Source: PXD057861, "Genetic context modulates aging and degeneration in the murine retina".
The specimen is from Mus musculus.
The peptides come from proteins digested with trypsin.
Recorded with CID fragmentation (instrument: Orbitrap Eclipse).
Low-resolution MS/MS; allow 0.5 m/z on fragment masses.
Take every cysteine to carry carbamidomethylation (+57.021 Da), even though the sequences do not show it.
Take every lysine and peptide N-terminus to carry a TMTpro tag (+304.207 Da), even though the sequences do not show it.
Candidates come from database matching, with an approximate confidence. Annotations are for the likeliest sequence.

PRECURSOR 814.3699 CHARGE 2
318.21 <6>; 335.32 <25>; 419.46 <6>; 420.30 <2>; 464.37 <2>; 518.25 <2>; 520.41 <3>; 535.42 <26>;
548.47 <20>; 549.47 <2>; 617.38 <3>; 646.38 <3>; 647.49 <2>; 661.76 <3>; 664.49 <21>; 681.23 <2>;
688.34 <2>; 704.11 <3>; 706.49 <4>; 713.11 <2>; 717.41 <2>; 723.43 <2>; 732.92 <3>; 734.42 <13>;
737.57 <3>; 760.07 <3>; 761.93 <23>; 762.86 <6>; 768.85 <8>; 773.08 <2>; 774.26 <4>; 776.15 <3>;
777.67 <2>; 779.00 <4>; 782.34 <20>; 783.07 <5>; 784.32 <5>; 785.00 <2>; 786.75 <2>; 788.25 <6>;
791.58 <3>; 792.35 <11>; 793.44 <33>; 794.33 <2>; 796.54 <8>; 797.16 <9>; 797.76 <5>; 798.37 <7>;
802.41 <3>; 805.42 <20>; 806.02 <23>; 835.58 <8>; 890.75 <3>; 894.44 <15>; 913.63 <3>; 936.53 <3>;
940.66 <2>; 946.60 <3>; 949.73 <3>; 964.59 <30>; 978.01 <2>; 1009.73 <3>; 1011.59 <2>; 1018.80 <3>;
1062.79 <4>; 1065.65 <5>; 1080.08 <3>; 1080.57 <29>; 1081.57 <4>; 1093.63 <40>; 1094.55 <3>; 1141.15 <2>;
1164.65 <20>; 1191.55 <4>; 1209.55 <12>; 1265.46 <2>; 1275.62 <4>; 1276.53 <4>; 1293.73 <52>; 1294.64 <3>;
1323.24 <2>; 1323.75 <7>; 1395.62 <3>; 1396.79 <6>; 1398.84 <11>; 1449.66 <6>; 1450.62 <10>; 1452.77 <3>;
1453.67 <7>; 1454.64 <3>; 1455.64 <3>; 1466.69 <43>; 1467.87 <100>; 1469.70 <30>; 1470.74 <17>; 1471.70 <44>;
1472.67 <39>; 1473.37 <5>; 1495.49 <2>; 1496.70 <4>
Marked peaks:
- 318.21: y2-NH3
- 335.32: y2
- 419.46: b1
- 420.30: b1 13C
- 464.37: y3
- 520.41: a2
- 535.42: y4
- 548.47: b2
- 549.47: b2 13C
- 646.38: y5-H2O
- 664.49: y5
- 706.49: a3
- 717.41: b3-NH3
- 734.42: b3
- 793.44: y6
- 794.33: y6 13C
- 805.42: precursor-H2O++
- 835.58: b4
- 894.44: y7
- 946.60: b5-H2O
- 964.59: b5
- 1065.65: a6
- 1080.57: y8
- 1081.57: y8 13C
- 1093.63: b6
- 1094.55: b6 13C
- 1164.65: b7
- 1191.55: y9-H2O
- 1209.55: y9
- 1275.62: b8-H2O
- 1276.53: b8-H2O 13C
- 1293.73: b8
- 1294.64: b8 13C
- 1453.67: b9
- 1454.64: b9 13C
Best candidate: NEWTEEAECR
Conf.: 0.99
Alternatives: none
Monoisotopic mass: 1626.7269 Da; Intensity explained: 44%; Bonds covered: 9 of 9; Protein: Interphotoreceptor matrix proteoglycan 1 (Impg1, Q8R1W8); Position in protein: 706-715; Organism: Mus musculus; Observed mass: 1626.725 Da